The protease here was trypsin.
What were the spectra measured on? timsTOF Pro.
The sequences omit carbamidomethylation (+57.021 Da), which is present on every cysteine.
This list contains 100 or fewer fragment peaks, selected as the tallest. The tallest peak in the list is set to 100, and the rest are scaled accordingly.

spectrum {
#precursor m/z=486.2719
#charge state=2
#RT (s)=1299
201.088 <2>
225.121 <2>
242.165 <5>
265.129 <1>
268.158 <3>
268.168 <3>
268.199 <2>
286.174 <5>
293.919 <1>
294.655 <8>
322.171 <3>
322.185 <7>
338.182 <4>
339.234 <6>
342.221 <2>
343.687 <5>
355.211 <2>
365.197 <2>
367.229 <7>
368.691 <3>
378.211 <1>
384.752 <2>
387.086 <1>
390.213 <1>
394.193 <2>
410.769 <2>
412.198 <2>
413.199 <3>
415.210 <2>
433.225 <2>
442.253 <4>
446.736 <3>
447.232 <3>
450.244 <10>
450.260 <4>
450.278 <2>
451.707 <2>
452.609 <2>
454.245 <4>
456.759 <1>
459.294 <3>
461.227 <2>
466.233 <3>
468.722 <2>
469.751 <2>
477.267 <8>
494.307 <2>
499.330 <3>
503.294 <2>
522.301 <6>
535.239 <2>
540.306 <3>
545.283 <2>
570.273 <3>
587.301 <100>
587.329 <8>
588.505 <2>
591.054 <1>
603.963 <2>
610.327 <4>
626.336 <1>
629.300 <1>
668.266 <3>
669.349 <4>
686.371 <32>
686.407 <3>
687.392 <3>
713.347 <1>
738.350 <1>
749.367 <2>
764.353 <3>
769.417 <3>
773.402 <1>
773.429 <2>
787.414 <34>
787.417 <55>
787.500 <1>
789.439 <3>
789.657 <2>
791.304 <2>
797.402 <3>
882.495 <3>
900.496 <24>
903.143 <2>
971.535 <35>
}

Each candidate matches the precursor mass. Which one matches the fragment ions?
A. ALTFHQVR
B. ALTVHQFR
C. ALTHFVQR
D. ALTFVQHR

Candidate B, ALTVHQFR. Matched b and y ions by option: 5 for A, 9 for B, 5 for C and 5 for D.

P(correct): 0.99
Explained peaks:
b_3-H2O+ 268.168
b_3+ 286.174
y_2+ 322.185
TVH internal 338.182
y_5++ 343.687
b_4-H2O+ 367.229
b_7-H2O++ 390.213
y_3+ 450.244
prec-H2O++ 477.267
a_5+ 494.307
b_5+ 522.301
y_4-NH3+ 570.273
y_4+ 587.301
y_5-NH3+ 669.349
y_5+ 686.371
y_6-H2O+ 769.417
y_6+ 787.417
y_7-H2O+ 882.495
y_7+ 900.496
prec+ 971.535